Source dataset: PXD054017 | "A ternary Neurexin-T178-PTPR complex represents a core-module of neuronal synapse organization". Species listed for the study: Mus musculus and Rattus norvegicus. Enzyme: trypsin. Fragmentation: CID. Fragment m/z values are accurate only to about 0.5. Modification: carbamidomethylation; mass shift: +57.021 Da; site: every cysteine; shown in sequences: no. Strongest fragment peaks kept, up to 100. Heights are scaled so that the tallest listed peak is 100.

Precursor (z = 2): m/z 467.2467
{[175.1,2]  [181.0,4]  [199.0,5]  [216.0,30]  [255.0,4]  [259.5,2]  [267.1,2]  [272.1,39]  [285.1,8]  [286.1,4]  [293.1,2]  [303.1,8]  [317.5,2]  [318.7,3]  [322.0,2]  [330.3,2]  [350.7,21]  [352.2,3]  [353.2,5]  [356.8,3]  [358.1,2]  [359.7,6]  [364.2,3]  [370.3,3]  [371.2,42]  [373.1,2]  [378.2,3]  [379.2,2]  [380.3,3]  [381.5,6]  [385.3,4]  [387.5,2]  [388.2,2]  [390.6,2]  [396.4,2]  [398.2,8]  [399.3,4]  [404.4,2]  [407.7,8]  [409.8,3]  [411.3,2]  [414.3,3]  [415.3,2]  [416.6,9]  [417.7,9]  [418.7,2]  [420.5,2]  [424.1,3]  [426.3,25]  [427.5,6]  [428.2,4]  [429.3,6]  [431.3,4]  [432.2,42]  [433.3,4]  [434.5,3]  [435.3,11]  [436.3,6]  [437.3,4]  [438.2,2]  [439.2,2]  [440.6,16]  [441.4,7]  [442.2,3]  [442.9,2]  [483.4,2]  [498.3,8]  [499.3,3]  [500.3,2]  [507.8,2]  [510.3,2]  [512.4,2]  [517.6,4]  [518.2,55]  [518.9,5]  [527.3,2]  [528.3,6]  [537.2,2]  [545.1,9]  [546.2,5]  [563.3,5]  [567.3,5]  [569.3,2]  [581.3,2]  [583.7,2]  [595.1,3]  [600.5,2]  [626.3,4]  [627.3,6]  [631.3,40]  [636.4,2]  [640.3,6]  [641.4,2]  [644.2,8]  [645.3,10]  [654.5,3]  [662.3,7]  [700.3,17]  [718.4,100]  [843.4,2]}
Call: TNSLM(ox)VPR (prob. 99%)
Calculated monoisotopic mass: 932.4750 Da
Precursor error: +4.2 ppm
Bonds covered: 7 of 7
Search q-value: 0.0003
Annotation:
718.4	y6
518.2	y4
371.2	y3
631.3	y5
272.1	y2
216.0	b2
350.7	y6-H2O^2+
700.3	y6-H2O
645.3	b6-NH3
545.1	b5-H2O
416.6	y7^2+
644.2	b6-H2O
407.7	y7-H2O^2+
285.1	b3-H2O
398.2	b4-H2O
303.1	b3
662.3	b6
563.3	b5
353.2	y3-H2O
199.0	b2-NH3
175.1	y1